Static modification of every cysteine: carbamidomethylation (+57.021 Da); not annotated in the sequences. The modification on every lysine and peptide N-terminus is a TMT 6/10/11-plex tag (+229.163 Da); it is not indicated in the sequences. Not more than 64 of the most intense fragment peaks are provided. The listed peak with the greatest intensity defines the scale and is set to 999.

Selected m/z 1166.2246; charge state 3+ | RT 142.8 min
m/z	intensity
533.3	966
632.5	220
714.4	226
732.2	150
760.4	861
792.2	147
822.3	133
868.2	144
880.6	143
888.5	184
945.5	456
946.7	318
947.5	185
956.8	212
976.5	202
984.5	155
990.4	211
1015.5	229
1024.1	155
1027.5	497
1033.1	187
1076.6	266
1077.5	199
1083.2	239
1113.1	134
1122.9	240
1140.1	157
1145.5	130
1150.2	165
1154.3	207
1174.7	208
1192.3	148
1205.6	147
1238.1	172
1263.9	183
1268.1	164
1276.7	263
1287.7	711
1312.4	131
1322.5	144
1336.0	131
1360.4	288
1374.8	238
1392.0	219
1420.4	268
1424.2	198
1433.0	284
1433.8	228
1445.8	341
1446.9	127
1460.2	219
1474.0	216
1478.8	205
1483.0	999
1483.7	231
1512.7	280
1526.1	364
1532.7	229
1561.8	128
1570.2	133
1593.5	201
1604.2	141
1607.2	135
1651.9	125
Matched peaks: 533.3 (y5+), 632.5 (y6+), 760.4 (y8+), 888.5 (y9+), 945.5 (y10+), 1076.6 (y11+), 1205.6 (y12+), 1478.8 (y15+), 1593.5 (y16+), 1336.0 (y26++), 1027.5 (b9+), 1174.7 (b10+), 1287.7 (b11+), 1374.8 (b12+), 1445.8 (b13+), 1276.7 (b23++), 1483.0 (b28++), 1526.1 (b29++), 1424.2 (b27-H2O++), 946.7 (y10+ 13C), 1077.5 (y11+ 13C), 1446.9 (b13+ 13C)
Top candidate: DAPSGIGSIFLSASELEDGSEEMGQGAVSSSPR
P(correct): 99%
Other possibilities: none
Monoisotopic mass: 3495.6514 Da | From protein: Interferon-induced protein with tetratricopeptide repeats 3 (IFIT3, O14879) | Position in protein: 448-480

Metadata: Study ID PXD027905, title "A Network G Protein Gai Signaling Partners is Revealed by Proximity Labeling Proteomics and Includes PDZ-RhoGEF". organism=Homo sapiens. Enzymatic digestion was performed using trypsin. Measured on Orbitrap Fusion (CID). Low-resolution MS/MS; allow 0.5 m/z on fragment masses.